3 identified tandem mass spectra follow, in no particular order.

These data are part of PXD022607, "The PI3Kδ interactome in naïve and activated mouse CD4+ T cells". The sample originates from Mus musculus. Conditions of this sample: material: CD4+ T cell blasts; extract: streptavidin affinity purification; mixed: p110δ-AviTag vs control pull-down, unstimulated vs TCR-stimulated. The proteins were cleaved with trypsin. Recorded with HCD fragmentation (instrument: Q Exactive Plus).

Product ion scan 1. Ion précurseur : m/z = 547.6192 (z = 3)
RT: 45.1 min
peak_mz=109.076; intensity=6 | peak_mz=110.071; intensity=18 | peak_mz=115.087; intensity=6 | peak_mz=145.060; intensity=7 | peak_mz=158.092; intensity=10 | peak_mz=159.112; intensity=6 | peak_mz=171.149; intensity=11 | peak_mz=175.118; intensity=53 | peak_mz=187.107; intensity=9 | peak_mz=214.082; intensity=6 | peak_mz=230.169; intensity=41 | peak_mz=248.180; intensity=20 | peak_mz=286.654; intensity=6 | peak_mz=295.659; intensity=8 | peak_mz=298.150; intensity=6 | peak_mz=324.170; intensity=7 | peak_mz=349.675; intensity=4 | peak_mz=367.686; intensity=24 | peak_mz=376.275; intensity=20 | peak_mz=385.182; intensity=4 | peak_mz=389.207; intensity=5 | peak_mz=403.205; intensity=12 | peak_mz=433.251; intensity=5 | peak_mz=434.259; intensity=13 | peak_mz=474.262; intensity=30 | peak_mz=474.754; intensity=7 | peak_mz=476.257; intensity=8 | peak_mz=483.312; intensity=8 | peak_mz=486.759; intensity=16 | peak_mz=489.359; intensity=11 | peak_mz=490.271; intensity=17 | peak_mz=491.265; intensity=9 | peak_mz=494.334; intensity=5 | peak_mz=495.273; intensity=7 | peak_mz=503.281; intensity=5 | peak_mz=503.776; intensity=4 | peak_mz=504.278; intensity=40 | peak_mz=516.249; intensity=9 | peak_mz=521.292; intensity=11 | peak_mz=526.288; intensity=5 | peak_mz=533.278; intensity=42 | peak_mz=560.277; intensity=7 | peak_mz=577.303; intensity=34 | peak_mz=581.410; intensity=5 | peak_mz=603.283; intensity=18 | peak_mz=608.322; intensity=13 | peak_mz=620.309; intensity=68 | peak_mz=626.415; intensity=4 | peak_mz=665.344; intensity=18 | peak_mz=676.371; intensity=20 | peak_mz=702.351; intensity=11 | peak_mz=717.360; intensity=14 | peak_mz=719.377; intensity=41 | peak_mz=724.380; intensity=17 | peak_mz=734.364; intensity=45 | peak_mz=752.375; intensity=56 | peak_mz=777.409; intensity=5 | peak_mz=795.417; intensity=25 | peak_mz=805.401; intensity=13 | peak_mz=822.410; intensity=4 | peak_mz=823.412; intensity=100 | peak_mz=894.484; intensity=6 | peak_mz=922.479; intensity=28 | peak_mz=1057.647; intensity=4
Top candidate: [+229.1629]-GFSSGSAVVSGGSR[+0.9840]R (confidence 90%)
Interpreted peaks:
peak_mz=109.076; intensity=6; id=? | peak_mz=110.071; intensity=18; id=? | peak_mz=115.087; intensity=6; id=? | peak_mz=145.060; intensity=7; id=internal SG | peak_mz=158.092; intensity=10; id=y1-NH3 | peak_mz=159.112; intensity=6; id=internal VS-CO | peak_mz=171.149; intensity=11; id=? | peak_mz=175.118; intensity=53; id=y1 | peak_mz=187.107; intensity=9; id=internal VS | peak_mz=214.082; intensity=6; id=? | peak_mz=230.169; intensity=41; id=intact tag | peak_mz=248.180; intensity=20; id=? | peak_mz=286.654; intensity=6; id=? | peak_mz=295.659; intensity=8; id=? | peak_mz=298.150; intensity=6; id=? | peak_mz=324.170; intensity=7; id=? | peak_mz=349.675; intensity=4; id=? | peak_mz=367.686; intensity=24; id=? | peak_mz=376.275; intensity=20; id=? | peak_mz=385.182; intensity=4; id=? | peak_mz=389.207; intensity=5; id=? | peak_mz=403.205; intensity=12; id=y13+++ | peak_mz=433.251; intensity=5; id=? | peak_mz=434.259; intensity=13; id=b2 | peak_mz=474.262; intensity=30; id=? | peak_mz=474.754; intensity=7; id=? | peak_mz=476.257; intensity=8; id=y4 | peak_mz=483.312; intensity=8; id=? | peak_mz=486.759; intensity=16; id=? | peak_mz=489.359; intensity=11; id=? | peak_mz=490.271; intensity=17; id=? | peak_mz=491.265; intensity=9; id=? | peak_mz=494.334; intensity=5; id=? | peak_mz=495.273; intensity=7; id=? | peak_mz=503.281; intensity=5; id=b3-H2O | peak_mz=503.776; intensity=4; id=? | peak_mz=504.278; intensity=40; id=? | peak_mz=516.249; intensity=9; id=y5-NH3 | peak_mz=521.292; intensity=11; id=b3 | peak_mz=526.288; intensity=5; id=? | peak_mz=533.278; intensity=42; id=y5 | peak_mz=560.277; intensity=7; id=? | peak_mz=577.303; intensity=34; id=? | peak_mz=581.410; intensity=5; id=? | peak_mz=603.283; intensity=18; id=y6-NH3 | peak_mz=608.322; intensity=13; id=b4 | peak_mz=620.309; intensity=68; id=y6 | peak_mz=626.415; intensity=4; id=? | peak_mz=665.344; intensity=18; id=b5 | peak_mz=676.371; intensity=20; id=? | peak_mz=702.351; intensity=11; id=y7-NH3 | peak_mz=717.360; intensity=14; id=? | peak_mz=719.377; intensity=41; id=y7 | peak_mz=724.380; intensity=17; id=a6 | peak_mz=734.364; intensity=45; id=b6-H2O | peak_mz=752.375; intensity=56; id=b6 | peak_mz=777.409; intensity=5; id=? | peak_mz=795.417; intensity=25; id=a7 | peak_mz=805.401; intensity=13; id=b7-H2O | peak_mz=822.410; intensity=4; id=? | peak_mz=823.412; intensity=100; id=b7 | peak_mz=894.484; intensity=6; id=a8 | peak_mz=922.479; intensity=28; id=b8 | peak_mz=1057.647; intensity=4; id=?

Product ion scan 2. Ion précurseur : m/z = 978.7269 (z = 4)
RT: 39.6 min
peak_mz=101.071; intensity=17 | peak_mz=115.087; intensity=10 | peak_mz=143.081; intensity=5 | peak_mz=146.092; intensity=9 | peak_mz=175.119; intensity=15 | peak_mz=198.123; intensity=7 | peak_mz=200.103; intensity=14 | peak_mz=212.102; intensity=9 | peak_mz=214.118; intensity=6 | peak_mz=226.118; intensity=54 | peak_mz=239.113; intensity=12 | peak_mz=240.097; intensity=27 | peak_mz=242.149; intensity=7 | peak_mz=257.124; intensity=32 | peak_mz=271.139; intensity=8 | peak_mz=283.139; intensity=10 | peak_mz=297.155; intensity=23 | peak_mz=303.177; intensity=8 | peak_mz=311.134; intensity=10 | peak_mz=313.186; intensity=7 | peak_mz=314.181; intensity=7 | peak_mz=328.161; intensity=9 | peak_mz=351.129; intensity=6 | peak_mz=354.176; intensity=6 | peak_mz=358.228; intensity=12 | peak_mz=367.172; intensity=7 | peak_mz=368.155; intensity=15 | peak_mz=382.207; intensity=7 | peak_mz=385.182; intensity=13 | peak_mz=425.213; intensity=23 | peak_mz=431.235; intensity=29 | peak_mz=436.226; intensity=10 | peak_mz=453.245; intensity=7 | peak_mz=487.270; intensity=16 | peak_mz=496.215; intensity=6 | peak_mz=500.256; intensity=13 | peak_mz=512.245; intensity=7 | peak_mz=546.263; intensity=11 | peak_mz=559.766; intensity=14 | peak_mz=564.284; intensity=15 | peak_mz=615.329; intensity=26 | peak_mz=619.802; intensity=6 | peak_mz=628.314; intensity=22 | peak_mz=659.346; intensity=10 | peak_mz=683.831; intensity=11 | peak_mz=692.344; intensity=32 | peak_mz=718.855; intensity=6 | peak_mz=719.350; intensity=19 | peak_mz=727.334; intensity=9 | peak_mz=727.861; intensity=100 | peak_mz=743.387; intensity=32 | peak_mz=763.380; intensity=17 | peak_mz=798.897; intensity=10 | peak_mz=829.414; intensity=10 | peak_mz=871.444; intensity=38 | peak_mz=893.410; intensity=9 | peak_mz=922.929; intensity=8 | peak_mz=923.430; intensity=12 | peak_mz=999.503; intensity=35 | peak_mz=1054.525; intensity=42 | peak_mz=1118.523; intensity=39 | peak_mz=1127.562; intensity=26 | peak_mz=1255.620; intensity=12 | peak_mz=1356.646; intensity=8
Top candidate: [+229.1629]-QEQQQQQQQAAAVAAASAPQAQSSQPQSM[+15.9949]LDQQR selected as M+1 (confidence 90%)
Interpreted peaks:
peak_mz=101.071; intensity=17; id=imm. Q | peak_mz=115.087; intensity=10; id=? | peak_mz=143.081; intensity=5; id=? | peak_mz=146.092; intensity=9; id=? | peak_mz=175.119; intensity=15; id=y1 | peak_mz=198.123; intensity=7; id=? | peak_mz=200.103; intensity=14; id=? | peak_mz=212.102; intensity=9; id=? | peak_mz=214.118; intensity=6; id=internal AAA | peak_mz=226.118; intensity=54; id=? | peak_mz=239.113; intensity=12; id=? | peak_mz=240.097; intensity=27; id=? | peak_mz=242.149; intensity=7; id=internal AAV | peak_mz=257.124; intensity=32; id=? | peak_mz=271.139; intensity=8; id=internal QAA | peak_mz=283.139; intensity=10; id=? | peak_mz=297.155; intensity=23; id=internal APQ | peak_mz=303.177; intensity=8; id=y2 | peak_mz=311.134; intensity=10; id=? | peak_mz=313.186; intensity=7; id=internal AAAV | peak_mz=314.181; intensity=7; id=? | peak_mz=328.161; intensity=9; id=internal QQA | peak_mz=351.129; intensity=6; id=? | peak_mz=354.176; intensity=6; id=internal QPQ | peak_mz=358.228; intensity=12; id=b1 | peak_mz=367.172; intensity=7; id=? | peak_mz=368.155; intensity=15; id=? | peak_mz=382.207; intensity=7; id=? | peak_mz=385.182; intensity=13; id=internal QQQ | peak_mz=425.213; intensity=23; id=internal PQAQ | peak_mz=431.235; intensity=29; id=y3 | peak_mz=436.226; intensity=10; id=? | peak_mz=453.245; intensity=7; id=? | peak_mz=487.270; intensity=16; id=b2 | peak_mz=496.215; intensity=6; id=? | peak_mz=500.256; intensity=13; id=? | peak_mz=512.245; intensity=7; id=internal PQAQS | peak_mz=546.263; intensity=11; id=y4 | peak_mz=559.766; intensity=14; id=y9++ | peak_mz=564.284; intensity=15; id=? | peak_mz=615.329; intensity=26; id=b3 | peak_mz=619.802; intensity=6; id=? | peak_mz=628.314; intensity=22; id=? | peak_mz=659.346; intensity=10; id=y5 | peak_mz=683.831; intensity=11; id=? | peak_mz=692.344; intensity=32; id=? | peak_mz=718.855; intensity=6; id=? | peak_mz=719.350; intensity=19; id=? | peak_mz=727.334; intensity=9; id=? | peak_mz=727.861; intensity=100; id=? | peak_mz=743.387; intensity=32; id=b4 | peak_mz=763.380; intensity=17; id=? | peak_mz=798.897; intensity=10; id=? | peak_mz=829.414; intensity=10; id=y7-CH4SO | peak_mz=871.444; intensity=38; id=b5 | peak_mz=893.410; intensity=9; id=y7 | peak_mz=922.929; intensity=8; id=y16++ | peak_mz=923.430; intensity=12; id=y16++ isotope | peak_mz=999.503; intensity=35; id=b6 | peak_mz=1054.525; intensity=42; id=y9-CH4SO | peak_mz=1118.523; intensity=39; id=y9 | peak_mz=1127.562; intensity=26; id=b7 | peak_mz=1255.620; intensity=12; id=b8 | peak_mz=1356.646; intensity=8; id=y12-CH4SO

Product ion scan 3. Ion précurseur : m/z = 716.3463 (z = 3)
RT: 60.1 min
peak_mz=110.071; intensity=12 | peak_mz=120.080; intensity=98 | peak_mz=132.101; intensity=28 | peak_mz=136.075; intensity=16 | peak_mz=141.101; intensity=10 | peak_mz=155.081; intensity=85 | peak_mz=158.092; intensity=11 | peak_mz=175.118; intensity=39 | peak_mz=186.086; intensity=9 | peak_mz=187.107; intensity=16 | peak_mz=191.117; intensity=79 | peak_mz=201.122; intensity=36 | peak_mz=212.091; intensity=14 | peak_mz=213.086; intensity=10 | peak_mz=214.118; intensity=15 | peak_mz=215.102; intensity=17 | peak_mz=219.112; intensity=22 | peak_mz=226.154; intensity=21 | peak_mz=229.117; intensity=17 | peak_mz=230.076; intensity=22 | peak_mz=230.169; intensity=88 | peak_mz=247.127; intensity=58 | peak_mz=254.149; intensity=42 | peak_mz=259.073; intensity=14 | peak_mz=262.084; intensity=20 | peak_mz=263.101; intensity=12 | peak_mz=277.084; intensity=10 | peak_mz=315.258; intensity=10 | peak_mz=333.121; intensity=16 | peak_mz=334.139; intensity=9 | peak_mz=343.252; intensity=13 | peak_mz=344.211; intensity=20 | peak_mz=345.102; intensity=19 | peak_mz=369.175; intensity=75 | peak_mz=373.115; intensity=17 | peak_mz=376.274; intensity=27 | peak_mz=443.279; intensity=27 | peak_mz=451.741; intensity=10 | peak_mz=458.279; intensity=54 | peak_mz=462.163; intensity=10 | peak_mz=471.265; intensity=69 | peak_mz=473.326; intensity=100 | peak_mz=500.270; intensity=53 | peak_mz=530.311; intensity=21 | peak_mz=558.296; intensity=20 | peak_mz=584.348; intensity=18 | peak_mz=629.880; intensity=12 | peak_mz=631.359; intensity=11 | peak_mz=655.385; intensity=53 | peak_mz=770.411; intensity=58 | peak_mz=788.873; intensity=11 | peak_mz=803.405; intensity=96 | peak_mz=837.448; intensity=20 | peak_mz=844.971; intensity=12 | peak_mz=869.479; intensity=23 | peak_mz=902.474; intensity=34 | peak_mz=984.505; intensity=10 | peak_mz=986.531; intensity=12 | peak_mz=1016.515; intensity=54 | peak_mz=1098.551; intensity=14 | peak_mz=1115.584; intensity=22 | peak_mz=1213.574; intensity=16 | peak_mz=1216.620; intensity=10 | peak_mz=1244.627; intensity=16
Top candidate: [+229.1629]-NVSTGDVNVEM[+15.9949]NAAPGVDL (confidence 90%)
Interpreted peaks:
peak_mz=110.071; intensity=12; id=? | peak_mz=120.080; intensity=98; id=? | peak_mz=132.101; intensity=28; id=y1 | peak_mz=136.075; intensity=16; id=? | peak_mz=141.101; intensity=10; id=? | peak_mz=155.081; intensity=85; id=? | peak_mz=158.092; intensity=11; id=? | peak_mz=175.118; intensity=39; id=? | peak_mz=186.086; intensity=9; id=? | peak_mz=187.107; intensity=16; id=? | peak_mz=191.117; intensity=79; id=? | peak_mz=201.122; intensity=36; id=? | peak_mz=212.091; intensity=14; id=? | peak_mz=213.086; intensity=10; id=? | peak_mz=214.118; intensity=15; id=? | peak_mz=215.102; intensity=17; id=? | peak_mz=219.112; intensity=22; id=? | peak_mz=226.154; intensity=21; id=? | peak_mz=229.117; intensity=17; id=y2-H2O | peak_mz=230.076; intensity=22; id=? | peak_mz=230.169; intensity=88; id=intact tag | peak_mz=247.127; intensity=58; id=y2 | peak_mz=254.149; intensity=42; id=internal PGV | peak_mz=259.073; intensity=14; id=? | peak_mz=262.084; intensity=20; id=? | peak_mz=263.101; intensity=12; id=? | peak_mz=277.084; intensity=10; id=? | peak_mz=315.258; intensity=10; id=? | peak_mz=333.121; intensity=16; id=internal M[+15.9949]NA | peak_mz=334.139; intensity=9; id=? | peak_mz=343.252; intensity=13; id=? | peak_mz=344.211; intensity=20; id=b1 | peak_mz=345.102; intensity=19; id=? | peak_mz=369.175; intensity=75; id=internal PGVD | peak_mz=373.115; intensity=17; id=? | peak_mz=376.274; intensity=27; id=? | peak_mz=443.279; intensity=27; id=b2 | peak_mz=451.741; intensity=10; id=? | peak_mz=458.279; intensity=54; id=? | peak_mz=462.163; intensity=10; id=internal EM[+15.9949]NA | peak_mz=471.265; intensity=69; id=? | peak_mz=473.326; intensity=100; id=? | peak_mz=500.270; intensity=53; id=y5 | peak_mz=530.311; intensity=21; id=b3 | peak_mz=558.296; intensity=20; id=? | peak_mz=584.348; intensity=18; id=? | peak_mz=629.880; intensity=12; id=? | peak_mz=631.359; intensity=11; id=b4 | peak_mz=655.385; intensity=53; id=? | peak_mz=770.411; intensity=58; id=? | peak_mz=788.873; intensity=11; id=? | peak_mz=803.405; intensity=96; id=b6 | peak_mz=837.448; intensity=20; id=? | peak_mz=844.971; intensity=12; id=? | peak_mz=869.479; intensity=23; id=? | peak_mz=902.474; intensity=34; id=b7 | peak_mz=984.505; intensity=10; id=? | peak_mz=986.531; intensity=12; id=? | peak_mz=1016.515; intensity=54; id=b8 | peak_mz=1098.551; intensity=14; id=b9-NH3 | peak_mz=1115.584; intensity=22; id=b9 | peak_mz=1213.574; intensity=16; id=? | peak_mz=1216.620; intensity=10; id=? | peak_mz=1244.627; intensity=16; id=b10